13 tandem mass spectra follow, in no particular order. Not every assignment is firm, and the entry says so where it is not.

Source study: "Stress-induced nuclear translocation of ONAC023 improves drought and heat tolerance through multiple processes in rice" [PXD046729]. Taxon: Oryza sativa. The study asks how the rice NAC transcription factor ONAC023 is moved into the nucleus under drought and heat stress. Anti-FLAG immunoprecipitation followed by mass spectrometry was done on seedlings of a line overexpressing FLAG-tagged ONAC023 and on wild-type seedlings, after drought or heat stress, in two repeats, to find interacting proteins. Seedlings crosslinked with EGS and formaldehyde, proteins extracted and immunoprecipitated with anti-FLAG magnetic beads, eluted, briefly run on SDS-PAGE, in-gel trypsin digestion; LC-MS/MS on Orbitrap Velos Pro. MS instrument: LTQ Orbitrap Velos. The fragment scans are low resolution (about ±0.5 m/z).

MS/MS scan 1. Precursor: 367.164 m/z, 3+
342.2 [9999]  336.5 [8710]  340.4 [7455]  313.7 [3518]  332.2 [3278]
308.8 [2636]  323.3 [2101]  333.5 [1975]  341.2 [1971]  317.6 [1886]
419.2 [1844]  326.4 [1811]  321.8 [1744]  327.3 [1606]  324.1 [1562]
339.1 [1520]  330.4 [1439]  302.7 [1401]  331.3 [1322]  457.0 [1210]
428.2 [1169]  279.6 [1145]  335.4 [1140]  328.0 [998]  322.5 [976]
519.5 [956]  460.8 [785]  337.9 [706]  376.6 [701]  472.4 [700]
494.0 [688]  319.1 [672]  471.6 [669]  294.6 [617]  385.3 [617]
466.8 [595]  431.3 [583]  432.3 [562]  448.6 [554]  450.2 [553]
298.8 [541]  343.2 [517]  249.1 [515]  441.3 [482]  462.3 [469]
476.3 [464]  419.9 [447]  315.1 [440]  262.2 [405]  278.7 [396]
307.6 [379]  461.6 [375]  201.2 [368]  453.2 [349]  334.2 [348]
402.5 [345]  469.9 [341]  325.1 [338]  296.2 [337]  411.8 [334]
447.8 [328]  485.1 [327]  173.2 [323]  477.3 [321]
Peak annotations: none
Top hit: no reliable match

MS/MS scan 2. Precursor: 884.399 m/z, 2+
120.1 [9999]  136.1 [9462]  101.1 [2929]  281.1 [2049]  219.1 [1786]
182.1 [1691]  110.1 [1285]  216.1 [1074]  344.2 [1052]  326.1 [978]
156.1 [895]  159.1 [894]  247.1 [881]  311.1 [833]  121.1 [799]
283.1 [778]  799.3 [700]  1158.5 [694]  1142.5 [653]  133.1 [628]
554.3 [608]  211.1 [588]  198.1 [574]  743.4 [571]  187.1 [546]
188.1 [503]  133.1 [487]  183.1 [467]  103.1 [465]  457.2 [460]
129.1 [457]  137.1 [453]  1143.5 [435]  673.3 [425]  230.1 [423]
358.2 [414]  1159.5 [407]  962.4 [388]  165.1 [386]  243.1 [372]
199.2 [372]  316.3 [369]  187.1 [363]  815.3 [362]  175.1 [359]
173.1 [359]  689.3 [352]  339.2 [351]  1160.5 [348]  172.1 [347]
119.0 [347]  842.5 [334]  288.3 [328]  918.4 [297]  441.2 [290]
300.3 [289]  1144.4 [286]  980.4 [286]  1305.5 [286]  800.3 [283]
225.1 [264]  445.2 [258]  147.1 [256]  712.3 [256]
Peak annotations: none
Top hit: no peptide assigned

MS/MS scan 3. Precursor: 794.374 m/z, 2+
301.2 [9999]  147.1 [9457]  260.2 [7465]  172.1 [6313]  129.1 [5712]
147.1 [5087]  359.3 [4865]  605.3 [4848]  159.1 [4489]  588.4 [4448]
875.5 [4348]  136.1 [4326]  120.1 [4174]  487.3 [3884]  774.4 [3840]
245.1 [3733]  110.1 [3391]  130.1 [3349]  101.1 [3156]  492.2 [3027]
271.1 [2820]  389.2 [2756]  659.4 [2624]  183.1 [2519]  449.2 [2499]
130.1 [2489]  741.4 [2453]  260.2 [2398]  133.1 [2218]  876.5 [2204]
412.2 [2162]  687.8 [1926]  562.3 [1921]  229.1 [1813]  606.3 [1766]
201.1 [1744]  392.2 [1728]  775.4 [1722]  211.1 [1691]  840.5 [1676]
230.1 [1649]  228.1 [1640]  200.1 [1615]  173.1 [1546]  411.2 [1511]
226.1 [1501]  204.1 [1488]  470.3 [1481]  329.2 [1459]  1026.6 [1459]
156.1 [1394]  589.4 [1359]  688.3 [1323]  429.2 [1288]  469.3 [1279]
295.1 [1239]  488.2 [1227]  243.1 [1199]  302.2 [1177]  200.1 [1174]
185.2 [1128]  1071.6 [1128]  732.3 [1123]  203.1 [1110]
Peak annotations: none
Top hit: no peptide assigned

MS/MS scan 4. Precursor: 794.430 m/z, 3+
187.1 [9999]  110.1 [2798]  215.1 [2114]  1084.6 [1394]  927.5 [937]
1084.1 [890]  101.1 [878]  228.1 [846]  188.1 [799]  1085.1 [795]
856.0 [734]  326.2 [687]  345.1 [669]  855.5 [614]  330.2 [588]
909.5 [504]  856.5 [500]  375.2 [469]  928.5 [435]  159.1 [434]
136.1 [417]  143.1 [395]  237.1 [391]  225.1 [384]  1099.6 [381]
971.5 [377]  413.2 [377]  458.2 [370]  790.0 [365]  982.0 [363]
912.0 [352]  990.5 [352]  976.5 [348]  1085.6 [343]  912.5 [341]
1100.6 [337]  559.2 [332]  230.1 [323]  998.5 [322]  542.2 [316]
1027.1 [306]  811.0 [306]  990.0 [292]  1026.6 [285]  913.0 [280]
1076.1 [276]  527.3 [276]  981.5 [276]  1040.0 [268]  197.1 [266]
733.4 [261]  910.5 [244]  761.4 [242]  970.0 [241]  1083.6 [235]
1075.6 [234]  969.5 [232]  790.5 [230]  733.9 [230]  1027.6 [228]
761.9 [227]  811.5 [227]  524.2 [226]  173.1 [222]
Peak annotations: none
Top hit: no peptide assigned

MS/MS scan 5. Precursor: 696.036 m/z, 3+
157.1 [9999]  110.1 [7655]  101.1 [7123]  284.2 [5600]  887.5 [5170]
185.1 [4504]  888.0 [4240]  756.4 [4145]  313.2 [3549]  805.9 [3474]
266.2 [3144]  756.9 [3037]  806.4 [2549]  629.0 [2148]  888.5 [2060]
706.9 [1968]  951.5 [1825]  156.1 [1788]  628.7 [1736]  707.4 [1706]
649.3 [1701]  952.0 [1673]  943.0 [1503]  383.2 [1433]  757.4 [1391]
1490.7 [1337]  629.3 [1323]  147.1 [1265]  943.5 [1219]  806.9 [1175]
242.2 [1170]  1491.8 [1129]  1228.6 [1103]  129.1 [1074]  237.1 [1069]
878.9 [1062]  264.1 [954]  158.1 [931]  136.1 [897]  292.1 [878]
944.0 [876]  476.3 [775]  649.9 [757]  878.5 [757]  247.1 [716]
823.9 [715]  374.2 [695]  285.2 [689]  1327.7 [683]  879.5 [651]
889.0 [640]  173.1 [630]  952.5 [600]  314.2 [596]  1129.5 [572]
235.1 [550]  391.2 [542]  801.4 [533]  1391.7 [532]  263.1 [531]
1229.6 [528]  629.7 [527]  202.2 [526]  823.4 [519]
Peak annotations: none
Top hit: unidentified

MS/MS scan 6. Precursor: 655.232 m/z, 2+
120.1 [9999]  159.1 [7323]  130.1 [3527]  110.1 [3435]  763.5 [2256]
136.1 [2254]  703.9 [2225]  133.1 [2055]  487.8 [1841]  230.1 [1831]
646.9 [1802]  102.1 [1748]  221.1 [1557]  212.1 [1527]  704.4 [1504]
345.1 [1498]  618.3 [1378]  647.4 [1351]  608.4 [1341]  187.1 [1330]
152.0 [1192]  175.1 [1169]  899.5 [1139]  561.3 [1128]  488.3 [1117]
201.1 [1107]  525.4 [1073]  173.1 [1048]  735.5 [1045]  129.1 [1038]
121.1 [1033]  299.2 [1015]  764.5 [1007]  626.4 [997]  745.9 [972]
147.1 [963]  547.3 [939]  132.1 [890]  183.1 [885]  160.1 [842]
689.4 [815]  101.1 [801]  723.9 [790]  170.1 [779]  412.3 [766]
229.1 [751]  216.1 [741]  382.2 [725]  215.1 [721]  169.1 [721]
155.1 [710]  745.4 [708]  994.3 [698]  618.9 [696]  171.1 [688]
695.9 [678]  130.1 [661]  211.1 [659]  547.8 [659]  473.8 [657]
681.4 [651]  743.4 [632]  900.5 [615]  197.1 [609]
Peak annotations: none
Top hit: unassigned

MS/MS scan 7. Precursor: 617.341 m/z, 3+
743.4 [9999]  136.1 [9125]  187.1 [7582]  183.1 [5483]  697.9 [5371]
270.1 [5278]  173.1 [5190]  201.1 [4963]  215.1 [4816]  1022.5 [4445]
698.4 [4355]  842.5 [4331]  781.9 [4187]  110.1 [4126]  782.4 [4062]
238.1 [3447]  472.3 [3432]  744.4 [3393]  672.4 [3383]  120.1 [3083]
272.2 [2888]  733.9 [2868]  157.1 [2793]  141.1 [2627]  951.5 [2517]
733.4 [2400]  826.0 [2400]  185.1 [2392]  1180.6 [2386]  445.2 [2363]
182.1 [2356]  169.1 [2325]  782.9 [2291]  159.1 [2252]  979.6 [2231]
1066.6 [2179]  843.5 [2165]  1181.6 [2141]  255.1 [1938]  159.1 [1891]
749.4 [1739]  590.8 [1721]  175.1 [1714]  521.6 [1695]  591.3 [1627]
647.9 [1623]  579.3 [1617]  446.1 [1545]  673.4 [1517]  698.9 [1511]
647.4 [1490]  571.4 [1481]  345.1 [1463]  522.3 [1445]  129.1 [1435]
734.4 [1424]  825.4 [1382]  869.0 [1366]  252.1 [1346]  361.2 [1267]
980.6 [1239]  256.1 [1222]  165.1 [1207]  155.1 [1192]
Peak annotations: none
Top hit: none found

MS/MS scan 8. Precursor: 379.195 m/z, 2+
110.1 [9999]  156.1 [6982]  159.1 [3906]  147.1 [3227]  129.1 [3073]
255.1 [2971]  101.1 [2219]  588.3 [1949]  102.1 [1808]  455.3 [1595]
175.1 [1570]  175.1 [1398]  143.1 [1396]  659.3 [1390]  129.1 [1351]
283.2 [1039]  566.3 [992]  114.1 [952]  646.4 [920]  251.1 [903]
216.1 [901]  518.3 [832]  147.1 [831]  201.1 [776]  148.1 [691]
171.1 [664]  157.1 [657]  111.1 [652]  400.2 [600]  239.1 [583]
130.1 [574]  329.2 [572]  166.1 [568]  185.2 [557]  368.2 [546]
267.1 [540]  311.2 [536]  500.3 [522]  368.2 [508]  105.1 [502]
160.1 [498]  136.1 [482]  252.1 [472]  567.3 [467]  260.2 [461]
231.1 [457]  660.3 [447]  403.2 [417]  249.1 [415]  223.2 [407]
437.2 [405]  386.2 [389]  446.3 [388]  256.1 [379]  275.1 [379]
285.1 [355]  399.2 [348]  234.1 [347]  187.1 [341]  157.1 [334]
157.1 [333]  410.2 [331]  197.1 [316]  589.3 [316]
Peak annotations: none
Top hit: unassigned

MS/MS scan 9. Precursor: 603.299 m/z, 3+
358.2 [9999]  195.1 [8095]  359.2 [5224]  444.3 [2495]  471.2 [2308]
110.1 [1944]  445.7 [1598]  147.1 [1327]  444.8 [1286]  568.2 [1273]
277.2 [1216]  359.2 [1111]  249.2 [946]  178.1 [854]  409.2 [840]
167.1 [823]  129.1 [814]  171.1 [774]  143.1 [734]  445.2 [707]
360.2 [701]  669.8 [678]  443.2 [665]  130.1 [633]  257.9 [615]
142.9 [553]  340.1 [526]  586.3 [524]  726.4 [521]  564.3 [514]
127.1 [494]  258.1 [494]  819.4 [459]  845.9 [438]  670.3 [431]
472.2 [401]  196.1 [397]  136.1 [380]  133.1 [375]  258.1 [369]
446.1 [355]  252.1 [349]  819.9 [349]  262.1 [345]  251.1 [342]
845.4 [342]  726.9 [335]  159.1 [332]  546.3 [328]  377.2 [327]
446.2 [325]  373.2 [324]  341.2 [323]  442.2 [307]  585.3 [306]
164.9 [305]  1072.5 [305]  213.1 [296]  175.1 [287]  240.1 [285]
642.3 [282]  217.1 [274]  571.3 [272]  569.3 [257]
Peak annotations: none
Top hit: unidentified

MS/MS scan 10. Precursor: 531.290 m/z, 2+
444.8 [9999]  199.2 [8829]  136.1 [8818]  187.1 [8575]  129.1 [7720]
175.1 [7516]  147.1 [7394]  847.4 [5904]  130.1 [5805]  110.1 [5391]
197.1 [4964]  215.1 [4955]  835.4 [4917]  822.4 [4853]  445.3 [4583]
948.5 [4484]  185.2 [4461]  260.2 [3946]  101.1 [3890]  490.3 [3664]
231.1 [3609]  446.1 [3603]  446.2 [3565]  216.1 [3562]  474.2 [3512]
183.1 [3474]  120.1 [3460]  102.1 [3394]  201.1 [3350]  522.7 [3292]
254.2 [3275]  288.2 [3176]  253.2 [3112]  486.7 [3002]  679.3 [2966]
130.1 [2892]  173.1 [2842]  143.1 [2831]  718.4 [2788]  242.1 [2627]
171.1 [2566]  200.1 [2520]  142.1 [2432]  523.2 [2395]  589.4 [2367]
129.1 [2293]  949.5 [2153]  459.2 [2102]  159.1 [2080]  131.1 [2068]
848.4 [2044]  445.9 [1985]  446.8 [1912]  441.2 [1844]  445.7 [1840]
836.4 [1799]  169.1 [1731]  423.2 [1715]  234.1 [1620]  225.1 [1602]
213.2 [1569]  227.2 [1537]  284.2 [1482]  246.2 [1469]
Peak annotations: none
Top hit: none found

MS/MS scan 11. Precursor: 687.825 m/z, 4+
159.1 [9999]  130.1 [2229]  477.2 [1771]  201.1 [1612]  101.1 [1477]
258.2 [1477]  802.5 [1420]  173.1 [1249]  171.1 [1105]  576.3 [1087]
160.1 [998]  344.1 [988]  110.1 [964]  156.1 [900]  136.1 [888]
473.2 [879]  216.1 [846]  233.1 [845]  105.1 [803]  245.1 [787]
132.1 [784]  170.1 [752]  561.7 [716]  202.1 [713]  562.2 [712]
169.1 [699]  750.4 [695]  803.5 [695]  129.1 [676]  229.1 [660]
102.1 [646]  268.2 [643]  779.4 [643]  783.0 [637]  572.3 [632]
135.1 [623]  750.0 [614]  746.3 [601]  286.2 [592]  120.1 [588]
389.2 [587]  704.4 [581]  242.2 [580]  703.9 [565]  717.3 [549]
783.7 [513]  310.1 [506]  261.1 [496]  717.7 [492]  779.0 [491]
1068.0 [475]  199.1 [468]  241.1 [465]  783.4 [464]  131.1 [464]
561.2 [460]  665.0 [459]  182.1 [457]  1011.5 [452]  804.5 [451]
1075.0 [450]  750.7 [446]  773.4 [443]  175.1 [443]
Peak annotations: none
Top hit: not identified

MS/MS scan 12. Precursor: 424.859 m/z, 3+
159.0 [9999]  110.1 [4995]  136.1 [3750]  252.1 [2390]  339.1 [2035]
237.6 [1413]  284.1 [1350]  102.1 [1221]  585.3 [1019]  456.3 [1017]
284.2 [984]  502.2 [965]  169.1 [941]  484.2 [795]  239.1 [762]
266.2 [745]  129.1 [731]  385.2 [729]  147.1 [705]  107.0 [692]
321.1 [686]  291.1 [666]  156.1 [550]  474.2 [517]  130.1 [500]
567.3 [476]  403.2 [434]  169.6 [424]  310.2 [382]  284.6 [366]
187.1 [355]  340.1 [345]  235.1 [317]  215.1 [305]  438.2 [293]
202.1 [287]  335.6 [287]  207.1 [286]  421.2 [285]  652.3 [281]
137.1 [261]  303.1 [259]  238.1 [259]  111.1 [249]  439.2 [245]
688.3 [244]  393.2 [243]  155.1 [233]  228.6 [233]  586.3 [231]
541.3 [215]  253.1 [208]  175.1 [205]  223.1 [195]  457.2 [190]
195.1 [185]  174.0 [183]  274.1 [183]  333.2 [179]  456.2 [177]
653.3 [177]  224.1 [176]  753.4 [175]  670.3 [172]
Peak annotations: none
Top hit: no reliable match

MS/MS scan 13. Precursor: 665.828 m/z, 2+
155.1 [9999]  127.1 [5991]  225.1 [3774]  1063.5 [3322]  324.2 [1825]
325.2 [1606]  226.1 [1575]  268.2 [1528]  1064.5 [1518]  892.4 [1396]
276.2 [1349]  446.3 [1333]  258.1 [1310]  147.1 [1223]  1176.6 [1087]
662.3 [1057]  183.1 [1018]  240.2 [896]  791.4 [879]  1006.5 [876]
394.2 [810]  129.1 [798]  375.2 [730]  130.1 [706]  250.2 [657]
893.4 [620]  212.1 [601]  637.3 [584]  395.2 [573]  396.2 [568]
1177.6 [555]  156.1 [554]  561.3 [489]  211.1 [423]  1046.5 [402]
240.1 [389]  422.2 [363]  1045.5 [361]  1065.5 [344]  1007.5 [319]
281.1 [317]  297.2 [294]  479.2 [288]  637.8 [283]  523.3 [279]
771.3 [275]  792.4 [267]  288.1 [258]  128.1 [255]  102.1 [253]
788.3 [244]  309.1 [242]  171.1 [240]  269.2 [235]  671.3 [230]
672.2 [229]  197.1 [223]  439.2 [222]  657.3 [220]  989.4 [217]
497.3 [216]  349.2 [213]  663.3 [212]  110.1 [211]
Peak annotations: none
Top hit: no peptide assigned